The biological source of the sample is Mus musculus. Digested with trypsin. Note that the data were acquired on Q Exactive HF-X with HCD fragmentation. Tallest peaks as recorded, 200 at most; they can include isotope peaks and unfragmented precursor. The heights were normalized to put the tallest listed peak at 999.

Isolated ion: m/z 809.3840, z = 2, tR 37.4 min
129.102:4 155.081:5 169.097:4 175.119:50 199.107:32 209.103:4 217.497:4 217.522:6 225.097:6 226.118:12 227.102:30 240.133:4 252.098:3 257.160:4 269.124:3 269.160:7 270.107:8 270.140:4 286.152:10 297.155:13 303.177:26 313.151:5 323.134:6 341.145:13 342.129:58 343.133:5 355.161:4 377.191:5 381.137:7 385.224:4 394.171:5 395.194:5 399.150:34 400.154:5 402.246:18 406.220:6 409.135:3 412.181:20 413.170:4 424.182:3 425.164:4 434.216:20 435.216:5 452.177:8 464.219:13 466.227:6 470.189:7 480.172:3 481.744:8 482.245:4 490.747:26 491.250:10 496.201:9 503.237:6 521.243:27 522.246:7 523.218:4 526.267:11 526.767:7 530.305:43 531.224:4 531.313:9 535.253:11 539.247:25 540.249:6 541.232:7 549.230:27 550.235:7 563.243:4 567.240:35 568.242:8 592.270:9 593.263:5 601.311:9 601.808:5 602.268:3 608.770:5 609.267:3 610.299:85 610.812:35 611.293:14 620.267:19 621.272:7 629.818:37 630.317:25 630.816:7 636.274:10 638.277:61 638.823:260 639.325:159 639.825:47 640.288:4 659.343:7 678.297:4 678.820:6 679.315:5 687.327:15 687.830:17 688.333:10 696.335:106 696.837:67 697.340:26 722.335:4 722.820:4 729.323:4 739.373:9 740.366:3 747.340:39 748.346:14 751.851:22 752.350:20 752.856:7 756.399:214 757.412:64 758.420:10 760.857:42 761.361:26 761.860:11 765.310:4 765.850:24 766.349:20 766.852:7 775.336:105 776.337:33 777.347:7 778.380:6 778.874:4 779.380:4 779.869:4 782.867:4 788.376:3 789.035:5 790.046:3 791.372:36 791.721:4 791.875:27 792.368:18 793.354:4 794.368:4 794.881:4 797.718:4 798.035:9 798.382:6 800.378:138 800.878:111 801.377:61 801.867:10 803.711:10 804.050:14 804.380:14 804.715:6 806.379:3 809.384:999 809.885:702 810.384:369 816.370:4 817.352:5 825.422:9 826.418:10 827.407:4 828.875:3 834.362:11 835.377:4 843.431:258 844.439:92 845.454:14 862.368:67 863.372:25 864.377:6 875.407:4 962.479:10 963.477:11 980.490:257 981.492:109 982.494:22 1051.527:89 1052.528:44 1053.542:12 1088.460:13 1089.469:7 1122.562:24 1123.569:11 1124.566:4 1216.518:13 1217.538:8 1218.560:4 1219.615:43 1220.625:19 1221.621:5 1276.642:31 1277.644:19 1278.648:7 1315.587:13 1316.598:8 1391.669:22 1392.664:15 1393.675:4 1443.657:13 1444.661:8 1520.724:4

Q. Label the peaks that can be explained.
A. internal GP 155.08 | internal PA 169.10 | y1 175.12 | a2 199.11 | internal AH 209.10 | internal HS 225.10 | internal GPA 226.12 | b2 227.10 | internal PAA 240.13 | internal DGP 270.11 | y2-17 286.15 | internal GPAA 297.16 | y2 303.18 | internal DGPA 341.15 | b3 342.13 | b3 13C 343.13 | internal PEQ 355.16 | internal PAAH 377.19 | b4-18 381.14 | b4 399.15 | b4 13C 400.15 | y3 402.25 | y8-18^2+ 481.74 | y8-18^2+ 13C 482.25 | y8^2+ 490.75 | y8^2+ 13C 491.25 | b5 496.20 | y9^2+ 526.27 | y9^2+ 13C 526.77 | y4 530.31 | y4 13C 531.31 | a6 539.25 | a6 13C 540.25 | b6-18 549.23 | b6-18 13C 550.24 | b6 567.24 | b6 13C 568.24 | y11-18^2+ 601.31 | y11-18^2+ 13C 601.81 | b12^2+ 608.77 | b12^2+ 13C 609.27 | b7-18 620.27 | b7-18 13C 621.27 | y12-18^2+ 629.82 | y12-18^2+ 13C 630.32 | y12-18^2+ 13C2 630.82 | b7 638.28 | y12^2+ 638.82 | y12^2+ 13C 639.33 | y12^2+ 13C2 639.83 | y5 659.34 | y13-18^2+ 687.33 | y13-18^2+ 13C 687.83 | y13-18^2+ 13C2 688.33 | y13^2+ 696.34 | y13^2+ 13C 696.84 | y13^2+ 13C2 697.34 | y6-17 739.37 | a8 747.34 | a8 13C 748.35 | y14-18^2+ 751.85 | y14-18^2+ 13C 752.35 | y14-18^2+ 13C2 752.86 | y6 756.40 | y14^2+ 760.86 | y14^2+ 13C 761.36 | y14^2+ 13C2 761.86 | b8 775.34 | b8 13C 776.34 | b8 13C2 777.35 | p-18^2+ 800.38 | p-18^2+ 13C 800.88 | p-18^2+ 13C2 801.38 | p^2+ 809.38 | p^2+ 13C 809.89 | p^2+ 13C2 810.38 | y7-18 825.42 | y7 843.43 | y7 13C 844.44 | b9 862.37 | b9 13C 863.37 | b9 13C2 864.38 | y8-18 962.48 | y8-18 13C 963.48 | y8 980.49 | y8 13C 981.49 | y8 13C2 982.49 | y9 1051.53 | y9 13C 1052.53 | b11 1088.46 | b11 13C 1089.47 | y10 1122.56 | y10 13C 1123.57 | y10 13C2 1124.57 | b12 1216.52 | y11 1219.62 | y11 13C 1220.63 | y11 13C2 1221.62 | y12 1276.64 | y12 13C 1277.64 | y12 13C2 1278.65 | b13 1315.59 | b13 13C 1316.60 | y13 1391.67 | y13 13C 1392.66 | y13 13C2 1393.68 | b14 1443.66 | b14 13C 1444.66

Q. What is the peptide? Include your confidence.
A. PEDGPAAHSPEQVQR
ID confidence: 0.99

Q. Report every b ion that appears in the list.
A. b2, b3, b4, b5, b6, b7, b8, b9, b11, b12, b13 and b14.

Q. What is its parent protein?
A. 2-oxoglutarate dehydrogenase-like, mitochondrial (Ogdhl, E9Q7L0), residues 891 to 905.